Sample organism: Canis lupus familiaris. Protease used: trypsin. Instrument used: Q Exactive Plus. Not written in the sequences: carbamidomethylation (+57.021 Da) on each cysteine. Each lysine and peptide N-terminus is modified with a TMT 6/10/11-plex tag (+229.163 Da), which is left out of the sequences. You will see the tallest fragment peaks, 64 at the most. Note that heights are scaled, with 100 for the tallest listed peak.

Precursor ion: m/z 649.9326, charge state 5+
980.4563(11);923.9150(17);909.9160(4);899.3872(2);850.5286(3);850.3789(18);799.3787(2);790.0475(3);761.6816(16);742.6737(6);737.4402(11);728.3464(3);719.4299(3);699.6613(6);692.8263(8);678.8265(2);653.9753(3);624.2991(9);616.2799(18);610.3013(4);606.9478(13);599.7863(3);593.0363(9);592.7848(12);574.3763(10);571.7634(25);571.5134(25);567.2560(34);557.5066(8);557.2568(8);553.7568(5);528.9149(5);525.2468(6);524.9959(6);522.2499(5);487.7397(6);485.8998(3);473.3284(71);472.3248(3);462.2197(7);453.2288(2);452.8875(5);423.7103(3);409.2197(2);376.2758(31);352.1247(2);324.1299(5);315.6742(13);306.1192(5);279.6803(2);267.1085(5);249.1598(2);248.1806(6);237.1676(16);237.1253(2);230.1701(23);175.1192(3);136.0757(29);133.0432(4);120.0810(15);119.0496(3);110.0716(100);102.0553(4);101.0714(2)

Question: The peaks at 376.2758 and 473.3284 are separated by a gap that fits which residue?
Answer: Observed 97.0526, residue mass 97.0528, matched to proline (P).

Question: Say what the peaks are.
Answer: {"110.07": "imm H", "473.33": "y(2)", "567.26": "b(12)^3", "376.28": "y(1)", "136.08": "imm Y", "230.17": "cleaved tag", "850.38": "b(12)^2", "616.28": "b(13)^3", "923.92": "b(13)^2", "237.17": "y(2)^2", "761.68": "b(17)^3", "120.08": "imm F", "315.67": "b(3)^2", "737.44": "y(4)", "980.46": "b(14)^2", "574.38": "y(3)", "624.30": "b(8)^2", "692.83": "b(9)^2", "462.22": "b(9)^3", "487.74": "b(6)^2", "742.67": "b(16)^3", "699.66": "b(15)^3", "306.12": "internal HEG-H2O", "528.91": "b(11)^3", "267.11": "internal HE", "324.13": "internal HEG", "102.06": "imm E", "133.04": "imm C(cam)", "653.98": "b(14)^3", "485.90": "b(10)^3", "850.53": "y(5)", "728.35": "b(10)^2", "719.43": "y(4)-H2O", "423.71": "b(5)^2", "101.07": "imm Q", "799.38": "b(18)^3"}

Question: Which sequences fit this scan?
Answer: REDSEQCIHAEDFIHEGIIYTPK
Posterior probability: 99%

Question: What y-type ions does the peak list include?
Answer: y1, y2, y3, y4 and y5.